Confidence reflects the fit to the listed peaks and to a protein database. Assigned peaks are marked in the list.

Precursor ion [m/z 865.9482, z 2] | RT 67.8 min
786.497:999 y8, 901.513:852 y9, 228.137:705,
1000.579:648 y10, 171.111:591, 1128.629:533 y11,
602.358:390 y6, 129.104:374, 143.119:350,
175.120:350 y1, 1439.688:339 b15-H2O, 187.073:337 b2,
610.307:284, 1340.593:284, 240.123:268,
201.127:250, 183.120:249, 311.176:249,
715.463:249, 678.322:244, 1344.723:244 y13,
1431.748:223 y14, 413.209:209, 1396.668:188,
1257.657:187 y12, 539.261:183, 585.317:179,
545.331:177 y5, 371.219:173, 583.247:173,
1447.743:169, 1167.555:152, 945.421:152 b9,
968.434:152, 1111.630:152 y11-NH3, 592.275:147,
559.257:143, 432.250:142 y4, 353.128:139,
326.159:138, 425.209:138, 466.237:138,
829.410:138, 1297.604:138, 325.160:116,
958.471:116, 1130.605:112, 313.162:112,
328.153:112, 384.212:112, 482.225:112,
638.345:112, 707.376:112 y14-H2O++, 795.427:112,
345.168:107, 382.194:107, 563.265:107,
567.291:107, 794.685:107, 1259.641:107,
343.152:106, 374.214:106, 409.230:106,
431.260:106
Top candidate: GELSSEQVDALGLSAVR (very strong, 99%)
Modified residues: none; Molecular formula: C72H123N21O28; Backbone bonds with an ion: 12 of 16; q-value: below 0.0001; Protein's organism: Corynebacterium glutamicum

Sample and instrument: The origin of the sample is Corynebacterium glutamicum ATCC 13032. Sample conditions: strain: ATCC 13032; genotype: wild type; material: cells; medium: glucose minimal medium; time: late exponential phase; treatment: regular iron; dose: 36 µM iron. The protease used was trypsin. The instrument was TripleTOF 6600.